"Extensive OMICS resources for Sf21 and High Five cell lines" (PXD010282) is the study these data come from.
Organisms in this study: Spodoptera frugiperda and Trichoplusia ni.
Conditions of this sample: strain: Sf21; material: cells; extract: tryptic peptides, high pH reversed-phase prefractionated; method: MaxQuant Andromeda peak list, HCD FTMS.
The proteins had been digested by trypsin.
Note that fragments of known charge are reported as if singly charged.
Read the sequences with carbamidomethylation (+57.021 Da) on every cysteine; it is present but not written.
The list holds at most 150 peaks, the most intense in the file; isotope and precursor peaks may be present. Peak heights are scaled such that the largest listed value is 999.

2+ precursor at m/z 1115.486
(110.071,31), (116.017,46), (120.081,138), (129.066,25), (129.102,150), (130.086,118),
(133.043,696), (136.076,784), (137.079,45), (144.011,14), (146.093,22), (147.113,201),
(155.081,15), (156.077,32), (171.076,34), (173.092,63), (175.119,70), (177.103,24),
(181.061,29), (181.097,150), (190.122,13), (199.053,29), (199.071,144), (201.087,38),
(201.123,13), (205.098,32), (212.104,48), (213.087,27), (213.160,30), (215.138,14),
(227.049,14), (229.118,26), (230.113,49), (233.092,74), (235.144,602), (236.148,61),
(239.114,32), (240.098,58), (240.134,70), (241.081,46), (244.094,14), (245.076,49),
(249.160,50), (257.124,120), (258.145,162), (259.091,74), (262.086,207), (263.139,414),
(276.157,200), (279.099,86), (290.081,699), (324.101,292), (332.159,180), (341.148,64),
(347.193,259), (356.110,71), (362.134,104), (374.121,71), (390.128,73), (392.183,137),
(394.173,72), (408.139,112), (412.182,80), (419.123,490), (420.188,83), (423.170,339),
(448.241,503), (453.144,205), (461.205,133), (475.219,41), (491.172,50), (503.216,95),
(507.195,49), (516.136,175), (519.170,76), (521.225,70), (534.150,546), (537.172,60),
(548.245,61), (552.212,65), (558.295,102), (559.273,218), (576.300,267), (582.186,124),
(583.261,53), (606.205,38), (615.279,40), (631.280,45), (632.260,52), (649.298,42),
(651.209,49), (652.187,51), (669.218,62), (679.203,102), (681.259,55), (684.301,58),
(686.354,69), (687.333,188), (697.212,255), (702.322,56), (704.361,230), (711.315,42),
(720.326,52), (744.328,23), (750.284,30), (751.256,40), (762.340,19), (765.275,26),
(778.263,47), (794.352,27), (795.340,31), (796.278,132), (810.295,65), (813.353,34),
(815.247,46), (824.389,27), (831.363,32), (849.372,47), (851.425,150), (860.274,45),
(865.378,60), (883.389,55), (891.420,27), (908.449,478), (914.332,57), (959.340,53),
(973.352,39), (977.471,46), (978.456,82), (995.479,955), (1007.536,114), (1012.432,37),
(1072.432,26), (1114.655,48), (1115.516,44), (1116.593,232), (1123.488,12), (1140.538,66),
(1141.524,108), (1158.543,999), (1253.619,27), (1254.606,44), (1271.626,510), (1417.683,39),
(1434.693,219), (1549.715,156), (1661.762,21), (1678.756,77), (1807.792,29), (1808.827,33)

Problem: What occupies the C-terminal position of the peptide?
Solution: It is lysine (K).

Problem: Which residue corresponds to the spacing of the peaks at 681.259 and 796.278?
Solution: Here the gap is 115.019, a match for aspartate (D) with its residue mass of 115.027.

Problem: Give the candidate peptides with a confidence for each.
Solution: VYCEEDYLYSGFQQTAEK
Assignment confidence: 99%
Lower-ranked matches: none

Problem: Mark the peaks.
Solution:
120.081,imm. F
129.102,y1-H2O
130.086,y1-NH3
133.043,imm. C(cam)
136.076,imm. Y
137.079,imm. Y iso1
147.113,y1
155.081,internal TA-H2O
173.092,internal TA
177.103,internal GF-CO
201.087,internal AE
205.098,internal GF
212.104,internal QT-H2O
230.113,internal QT
235.144,a2
236.148,a2 iso1
241.081,internal EE-H2O
245.076,internal ED
257.124,internal QQ
258.145,y2-H2O
259.091,internal EE
262.086,internal CE-CO
263.139,b2
276.157,y2
279.099,internal DY
290.081,internal CE
324.101,internal YC
347.193,y3
356.110,internal EED-H2O
374.121,internal EED
390.128,internal EDY-H2O
392.183,internal DYL
408.139,internal EDY
419.123,internal CEE
420.188,internal SGFQ
423.170,b3
448.241,y4
453.144,internal YCE
521.225,internal EDYL
534.150,internal CEED
552.212,b4
558.295,y5-H2O
559.273,y5-NH3
576.300,y5
582.186,internal YCEE
681.259,b5
686.354,y6-H2O
687.333,y6-NH3
704.361,y6
778.263,b6-H2O
796.278,b6
831.363,y14-NH3++
851.425,y7
891.420,y8-NH3
908.449,y8
959.340,b7
977.471,y9-H2O
978.456,y9-NH3
995.479,y9
1072.432,b8
1140.538,y10-H2O
1141.524,y10-NH3
1158.543,y10
1253.619,y11-H2O
1254.606,y11-NH3
1271.626,y11
1434.693,y12
1549.715,y13
1678.756,y14
1807.792,y15

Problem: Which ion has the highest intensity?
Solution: The ion at m/z 1158.543 is y10, corresponding to the last 10 residues (YSGFQQTAEK), charge 1+.

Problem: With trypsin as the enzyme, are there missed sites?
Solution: None were missed.